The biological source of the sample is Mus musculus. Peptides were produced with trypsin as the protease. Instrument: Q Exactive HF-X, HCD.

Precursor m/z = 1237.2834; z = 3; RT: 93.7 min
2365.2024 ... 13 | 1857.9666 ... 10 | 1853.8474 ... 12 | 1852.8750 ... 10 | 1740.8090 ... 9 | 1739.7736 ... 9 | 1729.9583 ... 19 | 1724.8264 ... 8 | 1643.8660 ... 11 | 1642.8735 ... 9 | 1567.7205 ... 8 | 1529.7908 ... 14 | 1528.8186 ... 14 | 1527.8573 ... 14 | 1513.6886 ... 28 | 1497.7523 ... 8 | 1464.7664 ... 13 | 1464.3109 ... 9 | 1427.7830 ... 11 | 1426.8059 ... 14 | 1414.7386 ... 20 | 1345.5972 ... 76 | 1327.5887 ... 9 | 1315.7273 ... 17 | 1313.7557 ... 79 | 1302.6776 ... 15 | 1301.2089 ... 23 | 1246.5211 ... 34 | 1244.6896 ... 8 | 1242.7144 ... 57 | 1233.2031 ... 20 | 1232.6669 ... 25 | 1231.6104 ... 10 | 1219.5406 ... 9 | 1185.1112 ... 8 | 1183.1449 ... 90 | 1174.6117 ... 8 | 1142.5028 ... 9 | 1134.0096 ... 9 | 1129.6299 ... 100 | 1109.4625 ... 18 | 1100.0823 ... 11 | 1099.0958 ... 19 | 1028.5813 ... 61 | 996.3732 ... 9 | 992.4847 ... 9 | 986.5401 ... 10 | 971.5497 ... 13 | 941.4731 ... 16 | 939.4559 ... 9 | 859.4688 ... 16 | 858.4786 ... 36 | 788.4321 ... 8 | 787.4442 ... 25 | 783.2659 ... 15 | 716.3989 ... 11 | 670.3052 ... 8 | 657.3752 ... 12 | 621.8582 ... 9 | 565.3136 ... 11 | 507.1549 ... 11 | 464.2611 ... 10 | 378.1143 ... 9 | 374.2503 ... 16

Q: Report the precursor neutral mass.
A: 3708.828 Da, found by subtracting 1.00728 from the m/z and multiplying the difference by 3.

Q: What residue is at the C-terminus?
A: Lysine, written K.

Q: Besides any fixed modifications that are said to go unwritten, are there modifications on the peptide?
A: No, none.

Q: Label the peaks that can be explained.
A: 374.2503 [y3+ +RAK], 716.3989 [y6+ +NLD], 787.4442 [y7+ +A], 858.4786 [y8+ +A], 971.5497 [y9+ +L], 1028.5813 [y10+ +G], 1129.6299 [y11+ +T], 565.3136 [y11++], 1242.7144 [y12+ +I], 621.8582 [y12++], 1313.7557 [y13+ +A], 657.3752 [y13++], 1527.8573 [y15+ +TI], 1729.9583 [y17+ +SD], 1857.9666 [y18+ +Q], 1099.0958 [y21++ +PEL], 1183.1449 [y23++ +PA], 1232.6669 [y24++ +V], 1301.2089 [y25++ +H], 1414.7386 [y27++ +NI], 1464.3109 [y28++ +V], 1528.8186 [y29++ +E], 378.1143 [b3+ +MMD], 507.1549 [b4+ +E], 783.2659 [b6+ +FE], 996.3732 [b8+ +VN], 1109.4625 [b9+ +I], 1246.5211 [b10+ +H], 1345.5972 [b11+ +V], 1513.6886 [b13+ +PA], 1739.7736 [b15+ +PE], 1852.8750 [b16+ +L], 1142.5028 [b20++], 1497.7523 [b28++], 1174.6117 [y23-NH3++], 1327.5887 [b11-H2O+], 1134.0096 [b20-NH3++], 1231.6104 [parent-NH3+++], 464.2611 [int(VNIH)], 670.3052 [int(PELQSD)]

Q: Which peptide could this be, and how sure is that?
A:
  MMDEFEVNIHVPAPELQSDTIAITGLAANLDRAK 0.90

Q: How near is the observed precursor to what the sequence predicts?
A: Expected m/z 1237.2903; deviation -5.6 ppm.